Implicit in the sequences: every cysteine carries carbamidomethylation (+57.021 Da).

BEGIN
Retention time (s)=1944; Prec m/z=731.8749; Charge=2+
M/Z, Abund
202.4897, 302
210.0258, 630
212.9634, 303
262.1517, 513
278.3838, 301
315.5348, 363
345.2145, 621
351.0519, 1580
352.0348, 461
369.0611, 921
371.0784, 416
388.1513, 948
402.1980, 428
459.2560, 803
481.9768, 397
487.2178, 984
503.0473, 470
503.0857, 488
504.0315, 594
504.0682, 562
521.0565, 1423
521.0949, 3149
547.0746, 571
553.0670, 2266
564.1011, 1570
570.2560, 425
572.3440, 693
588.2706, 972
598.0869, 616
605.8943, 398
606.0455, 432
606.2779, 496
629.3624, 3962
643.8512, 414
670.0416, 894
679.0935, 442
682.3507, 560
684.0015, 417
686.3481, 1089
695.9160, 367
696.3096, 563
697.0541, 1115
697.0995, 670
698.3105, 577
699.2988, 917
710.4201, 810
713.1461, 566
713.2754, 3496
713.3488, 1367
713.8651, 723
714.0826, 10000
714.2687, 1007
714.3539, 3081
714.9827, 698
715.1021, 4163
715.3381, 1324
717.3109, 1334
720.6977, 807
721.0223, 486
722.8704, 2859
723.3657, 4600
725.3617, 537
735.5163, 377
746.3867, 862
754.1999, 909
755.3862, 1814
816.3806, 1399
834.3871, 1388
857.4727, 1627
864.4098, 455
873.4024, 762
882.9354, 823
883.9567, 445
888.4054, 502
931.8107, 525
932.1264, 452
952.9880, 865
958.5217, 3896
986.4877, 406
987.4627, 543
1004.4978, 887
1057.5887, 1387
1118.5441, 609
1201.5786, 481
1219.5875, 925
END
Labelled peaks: 345.2145: y_3 +TPK | 459.2560: y_4 +N | 572.3440: y_5 +I | 629.3624: y_6 +G | 857.4727: y_8 +EV | 958.5217: y_9 +T | 1057.5887: y_10 +V | 606.2779: b_5 | 834.3871: b_7 +EV | 1004.4978: b_9 +GI | 1118.5441: b_10 +N | 1219.5875: b_11 +T | 710.4201: y_7-18 | 388.1513: b_3-18 | 487.2178: b_4-18 | 588.2706: b_5-18 | 717.3109: b_6-18 | 816.3806: b_7-18 | 873.4024: b_8-18 | 986.4877: b_9-18 | 1201.5786: b_11-18 | 722.8704: prec-18(2+) | 723.3657: prec-17(2+)
Assignment: EFEVTEVGINTPK
Reliability: 0.99
Modified residues: none
Calculated mass: 1461.7351 Da
Mass error: +0.1 ppm
Share of listed intensity explained: 34%
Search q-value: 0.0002
Protein: Elongation factor 4 (lepA, P65271)
Protein positions: 240-252
Organism: Staphylococcus aureus
Measured neutral mass: 1461.735 Da

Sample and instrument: The sample is from Staphylococcus aureus. Proteolysis: trypsin. Fragmentation by CID; spectra measured on LTQ Orbitrap.